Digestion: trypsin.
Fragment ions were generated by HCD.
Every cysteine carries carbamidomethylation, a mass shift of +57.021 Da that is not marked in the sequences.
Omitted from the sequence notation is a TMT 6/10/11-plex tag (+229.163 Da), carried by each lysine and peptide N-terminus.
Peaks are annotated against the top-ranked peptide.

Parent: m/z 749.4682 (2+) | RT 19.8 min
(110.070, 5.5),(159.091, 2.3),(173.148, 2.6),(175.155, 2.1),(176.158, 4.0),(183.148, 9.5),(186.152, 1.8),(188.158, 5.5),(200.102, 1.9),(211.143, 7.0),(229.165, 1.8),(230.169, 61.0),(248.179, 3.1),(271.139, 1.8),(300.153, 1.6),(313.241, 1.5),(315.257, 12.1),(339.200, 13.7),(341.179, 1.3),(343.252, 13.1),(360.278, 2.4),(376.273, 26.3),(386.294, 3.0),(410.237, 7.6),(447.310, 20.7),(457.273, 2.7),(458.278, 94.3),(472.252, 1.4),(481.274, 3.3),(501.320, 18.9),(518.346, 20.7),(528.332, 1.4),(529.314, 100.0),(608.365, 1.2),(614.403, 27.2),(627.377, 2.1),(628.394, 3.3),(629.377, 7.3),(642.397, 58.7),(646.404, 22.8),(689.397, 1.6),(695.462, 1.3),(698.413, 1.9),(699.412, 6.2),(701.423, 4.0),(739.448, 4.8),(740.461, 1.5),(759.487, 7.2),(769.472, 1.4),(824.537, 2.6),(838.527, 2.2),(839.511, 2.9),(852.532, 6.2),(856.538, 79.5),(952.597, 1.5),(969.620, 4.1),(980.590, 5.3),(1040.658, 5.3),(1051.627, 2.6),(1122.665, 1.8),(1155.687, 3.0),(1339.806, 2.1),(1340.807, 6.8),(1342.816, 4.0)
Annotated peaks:
| m/z | ion |
|---|---|
| 529.314 | b3 |
| 458.278 | b2 |
| 856.538 | y6 |
| 230.169 | whole tag |
| 642.397 | b4 |
| 614.403 | a4 |
| 376.273 | y1 |
| 646.404 | y4 |
| 518.346 | y3 |
| 447.310 | y2 |
| 501.320 | a3 |
| 339.200 | internal-PIQ |
| 343.252 | b1 |
| 315.257 | a1 |
| 183.148 | internal-IP-CO |
| 410.237 | internal-PIQA |
| 629.377 | y4-NH3 |
| 759.487 | y5 |
| 211.143 | internal-IP |
| 852.532 | b6 |
| 980.590 | b7 |
| 1040.658 | y8 |
| 739.448 | b5 |
| 969.620 | y7 |
| 481.274 | internal-PIQAA |
| 628.394 | y4-H2O |
| 1155.687 | y9 |
| 839.511 | y6-NH3 |
| 824.537 | a6 |
| 1051.627 | b8 |
| 200.102 | internal-QA |
| 271.139 | internal-QAA |
| 1122.665 | b9 |
| 300.153 | internal-DAI |
| 952.597 | y7-NH3 |
| 740.461 | parent-H2O 2+ |
Top hit: LDAIPIQAAK (confident)
Modified residues: only the fixed ones
Calculated monoisotopic mass: 1496.9332 Da
Matched intensity: 90%
Precursor neutral mass: 1496.922 Da